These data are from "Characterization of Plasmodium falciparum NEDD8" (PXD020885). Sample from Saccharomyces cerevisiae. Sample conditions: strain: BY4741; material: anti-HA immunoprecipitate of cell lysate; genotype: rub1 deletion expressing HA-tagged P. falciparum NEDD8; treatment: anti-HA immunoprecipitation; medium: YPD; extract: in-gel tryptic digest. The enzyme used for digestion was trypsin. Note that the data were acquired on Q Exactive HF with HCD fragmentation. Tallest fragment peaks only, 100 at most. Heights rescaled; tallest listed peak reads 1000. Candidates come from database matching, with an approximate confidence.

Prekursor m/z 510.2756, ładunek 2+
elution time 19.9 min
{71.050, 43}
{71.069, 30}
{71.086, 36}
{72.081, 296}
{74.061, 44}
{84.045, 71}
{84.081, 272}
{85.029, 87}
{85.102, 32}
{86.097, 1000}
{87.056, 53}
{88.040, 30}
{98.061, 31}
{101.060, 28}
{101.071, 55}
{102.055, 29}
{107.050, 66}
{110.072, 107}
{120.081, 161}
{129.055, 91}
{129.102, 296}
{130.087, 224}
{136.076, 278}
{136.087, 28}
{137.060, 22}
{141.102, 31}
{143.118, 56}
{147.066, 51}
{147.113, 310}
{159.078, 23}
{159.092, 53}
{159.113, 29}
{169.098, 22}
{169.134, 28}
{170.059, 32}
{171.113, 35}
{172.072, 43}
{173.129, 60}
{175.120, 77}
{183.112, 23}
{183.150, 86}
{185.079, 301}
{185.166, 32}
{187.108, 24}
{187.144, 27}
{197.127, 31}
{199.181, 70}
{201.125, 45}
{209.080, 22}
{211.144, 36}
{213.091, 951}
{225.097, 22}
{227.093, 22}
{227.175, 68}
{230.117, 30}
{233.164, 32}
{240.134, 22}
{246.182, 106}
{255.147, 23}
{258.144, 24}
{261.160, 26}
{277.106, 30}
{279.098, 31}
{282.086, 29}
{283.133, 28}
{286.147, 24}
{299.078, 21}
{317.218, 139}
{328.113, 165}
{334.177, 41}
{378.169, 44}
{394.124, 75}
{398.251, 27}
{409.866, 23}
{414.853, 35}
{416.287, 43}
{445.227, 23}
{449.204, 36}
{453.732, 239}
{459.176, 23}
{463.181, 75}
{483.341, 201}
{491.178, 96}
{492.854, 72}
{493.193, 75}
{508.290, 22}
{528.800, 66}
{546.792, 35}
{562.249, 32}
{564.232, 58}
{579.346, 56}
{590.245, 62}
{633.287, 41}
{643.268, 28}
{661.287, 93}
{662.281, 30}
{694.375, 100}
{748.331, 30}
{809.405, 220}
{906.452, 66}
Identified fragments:
147.113  y1 +K
246.182  y2 +V
317.218  y3 +A
416.287  y4 +V
579.346  y5 +Y
694.375  y6 +D
809.405  y7 +D
906.452  y8 +P
453.732  y8++
211.144  b2 +LP
129.102  y1-H2O
130.087  y1-NH3
183.150  a2
328.113  int PDD
334.177  int YVA
378.169  int DYV
394.124  int DDY
449.204  int DYVA
491.178  int PDDY
493.193  int DDYV
590.245  int PDDYV
661.287  int PDDYVA
72.081  immonium V
84.081  immonium K-NH3
86.097  immonium L/I
88.040  immonium D
136.076  immonium Y
Best candidate: LPDDYVAVK
Chance of being right: 0.99
Competing matches: none
Chemical formula: C47H74N10O15; Precursor error: +3.1 ppm; Bond coverage: 8 of 8; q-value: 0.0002; From protein: Multifunctional protein URA2 (URA2, P07259); Protein's organism: Saccharomyces cerevisiae; Precursor neutral mass: 1018.537 Da; Order not shown by the fragments: none